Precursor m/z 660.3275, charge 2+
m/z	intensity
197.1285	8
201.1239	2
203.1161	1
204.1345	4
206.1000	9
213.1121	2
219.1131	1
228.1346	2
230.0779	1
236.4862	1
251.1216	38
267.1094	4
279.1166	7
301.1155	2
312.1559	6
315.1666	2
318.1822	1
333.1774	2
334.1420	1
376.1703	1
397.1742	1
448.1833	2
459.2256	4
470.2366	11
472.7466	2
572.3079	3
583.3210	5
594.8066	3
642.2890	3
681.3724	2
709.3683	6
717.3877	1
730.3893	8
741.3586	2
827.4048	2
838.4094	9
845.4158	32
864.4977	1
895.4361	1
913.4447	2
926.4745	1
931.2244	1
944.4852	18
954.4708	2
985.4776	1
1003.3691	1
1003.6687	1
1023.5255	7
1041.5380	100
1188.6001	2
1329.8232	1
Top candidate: MFPVDFIHEGK
Conf.: 99%
Runners-up: none
Modified residues: none | Formula: C62H90N14O16S | Calculated mass: 1318.6380 Da | Precursor error: +1.9 ppm | Share of listed intensity explained: 84% | Backbone bonds with an ion: 9 of 10 | Species: Saccharomyces cerevisiae | Stretches of unproven order: G10-K11
Peak annotations: 1041.54: y9; 251.12: a2; 845.42: y7; 944.49: y8; 470.24: y4; 197.13: internal-PV; 730.39: y6; 1023.53: y9-18; 279.12: b2; 709.37: internal-PVDFIH; 312.16: internal-PVD; 583.32: y5; 267.11: internal-HE; 459.23: internal-FPVD; 204.13: y2; 594.81: y10^2; 572.31: internal-PVDFI; 472.75: y8^2; 827.40: y7-18; 315.17: y3-18; 333.18: y3; 1188.60: y10; 376.17: b3; 926.47: y8-18

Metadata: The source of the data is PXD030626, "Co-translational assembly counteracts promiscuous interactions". Organism(s): Saccharomyces cerevisiae. Sample conditions: material: affinity pull-down eluate. Digestion was done with trypsin. Tandem mass spectra were obtained on Orbitrap Fusion Lumos. The peak lists were processed by MaxQuant, which moves fragments of known charge to their 1+ m/z.